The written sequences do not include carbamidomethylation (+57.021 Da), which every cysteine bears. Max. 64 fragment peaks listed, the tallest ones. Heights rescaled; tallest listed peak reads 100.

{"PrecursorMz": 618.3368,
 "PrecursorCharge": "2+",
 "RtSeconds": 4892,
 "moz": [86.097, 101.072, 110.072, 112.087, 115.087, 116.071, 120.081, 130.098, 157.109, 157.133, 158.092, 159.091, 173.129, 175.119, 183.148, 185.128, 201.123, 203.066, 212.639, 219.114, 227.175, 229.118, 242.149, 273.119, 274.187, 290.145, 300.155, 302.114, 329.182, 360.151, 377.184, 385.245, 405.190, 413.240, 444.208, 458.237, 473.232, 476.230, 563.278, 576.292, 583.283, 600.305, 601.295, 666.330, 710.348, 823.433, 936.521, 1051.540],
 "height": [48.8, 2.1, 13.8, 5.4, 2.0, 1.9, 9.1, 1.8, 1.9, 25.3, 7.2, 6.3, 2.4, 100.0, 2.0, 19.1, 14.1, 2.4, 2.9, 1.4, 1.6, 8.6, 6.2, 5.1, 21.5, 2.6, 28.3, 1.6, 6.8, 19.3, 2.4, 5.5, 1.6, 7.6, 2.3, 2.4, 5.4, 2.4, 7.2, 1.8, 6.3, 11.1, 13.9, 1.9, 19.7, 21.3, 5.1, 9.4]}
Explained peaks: 86.097 = immonium L/I | 112.087 = immonium R-NH3 | 120.081 = immonium F | 157.109 = y1-H2O | 157.133 = a2 | 158.092 = y1-NH3 | 175.119 = y1 | 185.128 = b2 | 201.123 = int(LD-CO) | 203.066 = int(SD) | 227.175 = int(IL) | 229.118 = int(LD) | 274.187 = y2 | 300.155 = b3 | 385.245 = a4 | 413.240 = b4 | 458.237 = y4-H2O | 563.278 = y5 | 710.348 = y6 | 823.433 = y7 | 936.521 = y8 | 1051.540 = y9
Match: ALDILFSSDVR
Match probability: 99%
Chemical formula: C55H90N14O18
Monoisotopic mass: 1234.6558 Da
Error: +2.7 ppm
Measured neutral mass: 1234.659 Da
Stretches of unproven order: A1-L2, S7-D9

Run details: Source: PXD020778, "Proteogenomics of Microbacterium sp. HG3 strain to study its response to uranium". In terms of species, the sample is from Microbacterium sp. Recorded for this sample: strain: HG3. Protease: trypsin. Tandem mass spectra were obtained on Q Exactive HF.